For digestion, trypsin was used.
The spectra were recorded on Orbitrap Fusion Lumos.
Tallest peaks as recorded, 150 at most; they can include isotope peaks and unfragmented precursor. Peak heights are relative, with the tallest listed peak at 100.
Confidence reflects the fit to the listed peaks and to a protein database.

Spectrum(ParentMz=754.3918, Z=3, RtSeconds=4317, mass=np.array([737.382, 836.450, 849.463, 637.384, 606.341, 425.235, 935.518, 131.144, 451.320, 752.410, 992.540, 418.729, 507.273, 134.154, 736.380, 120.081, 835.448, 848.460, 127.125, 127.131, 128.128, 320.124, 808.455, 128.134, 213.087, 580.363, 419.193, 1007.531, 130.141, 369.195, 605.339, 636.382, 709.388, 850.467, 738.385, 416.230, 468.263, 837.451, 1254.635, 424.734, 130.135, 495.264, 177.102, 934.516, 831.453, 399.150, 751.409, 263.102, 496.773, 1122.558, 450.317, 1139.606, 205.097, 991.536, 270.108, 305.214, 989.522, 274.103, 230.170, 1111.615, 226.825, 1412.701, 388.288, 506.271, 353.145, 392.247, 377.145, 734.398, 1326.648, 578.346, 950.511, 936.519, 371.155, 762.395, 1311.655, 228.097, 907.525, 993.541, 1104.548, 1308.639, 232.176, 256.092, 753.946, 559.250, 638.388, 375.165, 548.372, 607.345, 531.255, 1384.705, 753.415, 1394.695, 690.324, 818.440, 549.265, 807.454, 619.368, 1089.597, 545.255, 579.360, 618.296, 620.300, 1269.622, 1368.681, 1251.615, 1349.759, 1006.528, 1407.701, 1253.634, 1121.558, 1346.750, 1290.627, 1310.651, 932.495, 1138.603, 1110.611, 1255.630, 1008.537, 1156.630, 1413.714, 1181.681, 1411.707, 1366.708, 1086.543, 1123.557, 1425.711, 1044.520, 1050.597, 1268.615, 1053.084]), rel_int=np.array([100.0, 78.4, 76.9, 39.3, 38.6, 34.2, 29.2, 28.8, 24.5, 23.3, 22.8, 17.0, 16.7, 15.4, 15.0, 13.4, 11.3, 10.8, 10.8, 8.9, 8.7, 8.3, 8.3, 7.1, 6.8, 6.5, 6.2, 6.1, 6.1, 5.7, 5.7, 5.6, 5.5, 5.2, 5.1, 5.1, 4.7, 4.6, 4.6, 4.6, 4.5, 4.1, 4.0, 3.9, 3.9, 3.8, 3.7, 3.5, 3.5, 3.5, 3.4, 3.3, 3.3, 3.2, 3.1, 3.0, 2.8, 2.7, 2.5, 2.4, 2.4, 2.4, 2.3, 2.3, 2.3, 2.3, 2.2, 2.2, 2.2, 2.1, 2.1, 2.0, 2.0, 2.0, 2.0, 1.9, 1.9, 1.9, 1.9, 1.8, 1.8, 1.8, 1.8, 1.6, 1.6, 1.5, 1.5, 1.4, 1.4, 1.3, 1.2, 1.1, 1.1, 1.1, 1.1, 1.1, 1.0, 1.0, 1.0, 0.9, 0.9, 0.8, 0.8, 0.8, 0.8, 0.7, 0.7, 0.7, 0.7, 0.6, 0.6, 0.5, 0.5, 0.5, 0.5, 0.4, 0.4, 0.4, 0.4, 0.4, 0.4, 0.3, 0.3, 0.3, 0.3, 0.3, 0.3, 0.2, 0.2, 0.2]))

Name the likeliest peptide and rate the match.
(+304.21)-SDVMVVGFDGTPDGEK(+304.21) [99%]

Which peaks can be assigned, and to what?
451.320 → y1
580.363 → y2
637.384 → y3
752.410 → y4
849.463 → y5
425.235 → y5²⁺
950.511 → y6
1007.531 → y7
1122.558 → y8
1269.622 → y9
1326.648 → y10
1425.711 → y11
392.247 → b1
507.273 → b2
606.341 → b3
737.382 → b4
836.450 → b5
935.518 → b6
992.540 → b7
1139.606 → b8
1254.635 → b9
1311.655 → b10
1412.701 → b11
619.368 → y3-H2O
734.398 → y4-H2O
831.453 → y5-H2O
416.230 → y5-H2O²⁺
932.495 → y6-H2O
989.522 → y7-H2O
495.264 → y7-H2O²⁺
1104.548 → y8-H2O
1251.615 → y9-H2O
1308.639 → y10-H2O
1407.701 → y11-H2O
818.440 → b5-H2O
1394.695 → b11-H2O
578.346 → a3
709.388 → a4
808.455 → a5
907.525 → a6
1111.615 → a8
1384.705 → a11
177.102 → internal-GF-CO
205.097 → internal-GF
213.087 → internal-PD
256.092 → internal-DGT-H2O
263.102 → internal-FD
270.108 → internal-PDG
274.103 → internal-DGT
320.124 → internal-GFD
371.155 → internal-DGTP
377.145 → internal-GFDG
399.150 → internal-PDGE
419.193 → internal-VGFD
120.081 → F immonium
305.214 → tag ion
127.125 → reporter
127.131 → reporter
128.128 → reporter
128.134 → reporter
130.135 → reporter
130.141 → reporter
131.144 → reporter
134.154 → reporter
607.345 → b3 iso1
638.388 → y3 iso1
738.385 → b4 iso1
753.415 → y4 iso1
837.451 → b5 iso1
850.467 → y5 iso1
936.519 → b6 iso1
993.541 → b7 iso1
1008.537 → y7 iso1
1123.557 → y8 iso1
1255.630 → b9 iso1
1413.714 → b11 iso1

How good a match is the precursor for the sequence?
Expected m/z 754.3920; deviation -0.3 ppm.

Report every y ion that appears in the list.
y1, y2, y3, y4, y5, y6, y7, y8, y9, y10 and y11.